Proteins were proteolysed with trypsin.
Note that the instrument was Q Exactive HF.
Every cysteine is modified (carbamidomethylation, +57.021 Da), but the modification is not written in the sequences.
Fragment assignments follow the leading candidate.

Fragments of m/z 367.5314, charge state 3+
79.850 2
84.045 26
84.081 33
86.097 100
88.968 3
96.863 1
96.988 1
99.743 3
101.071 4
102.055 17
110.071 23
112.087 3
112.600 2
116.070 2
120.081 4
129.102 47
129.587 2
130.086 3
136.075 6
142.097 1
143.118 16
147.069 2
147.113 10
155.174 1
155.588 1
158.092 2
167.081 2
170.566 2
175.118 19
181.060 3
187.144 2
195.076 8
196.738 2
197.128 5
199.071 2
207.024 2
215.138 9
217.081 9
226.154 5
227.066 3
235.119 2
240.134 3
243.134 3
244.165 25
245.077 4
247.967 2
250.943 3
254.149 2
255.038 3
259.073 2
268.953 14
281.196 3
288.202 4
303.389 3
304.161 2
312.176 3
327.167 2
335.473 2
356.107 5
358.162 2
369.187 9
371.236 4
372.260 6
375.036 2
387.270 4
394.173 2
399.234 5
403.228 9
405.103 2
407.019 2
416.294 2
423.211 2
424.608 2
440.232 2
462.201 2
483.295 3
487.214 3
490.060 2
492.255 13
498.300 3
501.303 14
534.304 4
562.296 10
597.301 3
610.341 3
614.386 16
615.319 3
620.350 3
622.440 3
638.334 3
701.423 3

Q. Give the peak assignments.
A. 147.113 y1, 244.165 y2, 372.260 y3, 501.303 y4, 614.386 y5, 243.134 b2, 358.162 b3, 129.102 y1-H2O, 130.086 y1-NH3, 226.154 y2-H2O, 483.295 y4-H2O, 215.138 a2, 84.045 imm E-H2O, 84.081 imm K-NH3, 86.097 imm L/I, 102.055 imm E

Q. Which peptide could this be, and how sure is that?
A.
* LEDELEKPK, high, 99%